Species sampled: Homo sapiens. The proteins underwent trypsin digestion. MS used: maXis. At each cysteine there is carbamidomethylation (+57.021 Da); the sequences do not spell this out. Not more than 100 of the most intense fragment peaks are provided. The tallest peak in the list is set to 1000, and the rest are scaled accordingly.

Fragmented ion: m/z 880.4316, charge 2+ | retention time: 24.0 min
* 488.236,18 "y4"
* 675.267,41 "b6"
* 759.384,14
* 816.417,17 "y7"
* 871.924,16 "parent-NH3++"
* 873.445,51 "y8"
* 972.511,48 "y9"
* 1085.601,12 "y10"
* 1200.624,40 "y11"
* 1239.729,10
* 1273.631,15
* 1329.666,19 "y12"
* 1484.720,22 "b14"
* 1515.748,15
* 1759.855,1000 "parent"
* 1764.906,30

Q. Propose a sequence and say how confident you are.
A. MLDAEDIVGTARPDEK (prob. 0.99)

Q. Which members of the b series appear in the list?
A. b6 and b14.

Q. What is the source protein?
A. Alpha-actinin-1 (ACTN1, P12814), residues 221 to 236.

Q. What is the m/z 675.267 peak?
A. The signal at m/z 675.267 is annotated b6: the first 6 residues (MLDAED), charge 1+.